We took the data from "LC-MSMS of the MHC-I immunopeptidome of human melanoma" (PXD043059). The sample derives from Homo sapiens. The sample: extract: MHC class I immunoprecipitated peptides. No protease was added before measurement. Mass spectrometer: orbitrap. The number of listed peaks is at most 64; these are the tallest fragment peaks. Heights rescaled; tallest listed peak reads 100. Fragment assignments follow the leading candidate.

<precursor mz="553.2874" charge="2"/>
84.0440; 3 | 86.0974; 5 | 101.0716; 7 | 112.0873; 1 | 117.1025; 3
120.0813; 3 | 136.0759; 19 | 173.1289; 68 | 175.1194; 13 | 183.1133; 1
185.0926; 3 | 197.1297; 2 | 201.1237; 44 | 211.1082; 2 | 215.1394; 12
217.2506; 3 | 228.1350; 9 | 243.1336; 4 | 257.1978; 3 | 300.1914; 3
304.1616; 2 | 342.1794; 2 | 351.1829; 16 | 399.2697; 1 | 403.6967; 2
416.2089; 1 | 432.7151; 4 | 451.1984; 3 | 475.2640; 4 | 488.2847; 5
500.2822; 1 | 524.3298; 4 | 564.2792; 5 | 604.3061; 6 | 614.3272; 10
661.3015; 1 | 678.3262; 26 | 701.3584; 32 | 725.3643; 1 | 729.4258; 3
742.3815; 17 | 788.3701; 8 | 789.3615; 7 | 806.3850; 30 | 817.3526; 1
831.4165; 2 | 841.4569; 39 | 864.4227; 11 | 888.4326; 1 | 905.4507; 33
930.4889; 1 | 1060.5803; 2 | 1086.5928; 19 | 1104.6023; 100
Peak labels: {"175.12": "y1 +R", "304.16": "y2 +E", "451.20": "y3 +M[Oxidation]", "564.28": "y4 +L", "678.33": "y5 +N", "806.39": "y6 +Q", "403.70": "y6 2+", "905.45": "y7 +V", "201.12": "b2 +TV", "300.19": "b3 +V", "500.28": "y4-CH4SO", "614.33": "y5-CH4SO", "661.30": "y5-NH3", "742.38": "y6-CH4SO", "788.37": "y6-H2O", "789.36": "y6-NH3", "841.46": "y7-CH4SO", "888.43": "y7-NH3", "183.11": "b2-H2O", "173.13": "a2", "228.14": "VQ internal", "342.18": "VQN internal", "84.04": "immonium E-H2O", "86.10": "immonium L/I", "101.07": "immonium Q", "112.09": "immonium R-NH3"}
Possible identities: {"TVVQNLM[Oxidation]ER": "near certain, 99%"}
Modifications: oxidation on M7
Mass error: +0.5 ppm
Bonds covered: 7 of 8
From protein: Hydroxymethylglutaryl-CoA synthase, cytoplasmic (HMGCS1, Q01581)
Species: Homo sapiens
Measured neutral mass: 1104.560 Da
Order taken from the database: T1-V2